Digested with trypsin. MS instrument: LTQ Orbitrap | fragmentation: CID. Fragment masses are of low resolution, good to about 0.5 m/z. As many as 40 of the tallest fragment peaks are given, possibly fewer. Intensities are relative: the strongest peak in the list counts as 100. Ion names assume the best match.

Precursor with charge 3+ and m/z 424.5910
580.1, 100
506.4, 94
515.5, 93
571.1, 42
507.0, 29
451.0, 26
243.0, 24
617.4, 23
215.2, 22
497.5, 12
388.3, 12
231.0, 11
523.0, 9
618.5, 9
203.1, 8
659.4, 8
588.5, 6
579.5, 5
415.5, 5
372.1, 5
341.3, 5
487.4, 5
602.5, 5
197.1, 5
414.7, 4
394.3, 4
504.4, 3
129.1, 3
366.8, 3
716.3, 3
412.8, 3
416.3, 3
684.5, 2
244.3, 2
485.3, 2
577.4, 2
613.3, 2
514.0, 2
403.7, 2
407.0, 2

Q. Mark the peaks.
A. 129.1 y1-18, 215.2 a2, 243.0 b2, 244.3 y5^2+, 372.1 b3, 388.3 y4, 394.3 y8^2+, 451.0 y9^2+, 485.3 b4, 487.4 y5, 506.4 y10-18^2+, 515.5 y10^2+, 580.1 y11^2+, 588.5 y6, 613.3 b5, 659.4 y7, 684.5 b6

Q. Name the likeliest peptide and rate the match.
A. IEELKATVGIAK
Est. probability: 0.99

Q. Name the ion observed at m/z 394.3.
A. The identity of the m/z 394.3 peak is y8^2+: the last 8 residues (KATVGIAK), charge 2+.

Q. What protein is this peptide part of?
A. Aldehyde-alcohol dehydrogenase (adhE, A0A136WFY6, Anaerotignum neopropionicum), residues 817 to 828.

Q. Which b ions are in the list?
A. b2, b3, b4, b5 and b6.

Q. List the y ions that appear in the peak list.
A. y4, y5, y6, y7, y8, y9, y10 and y11.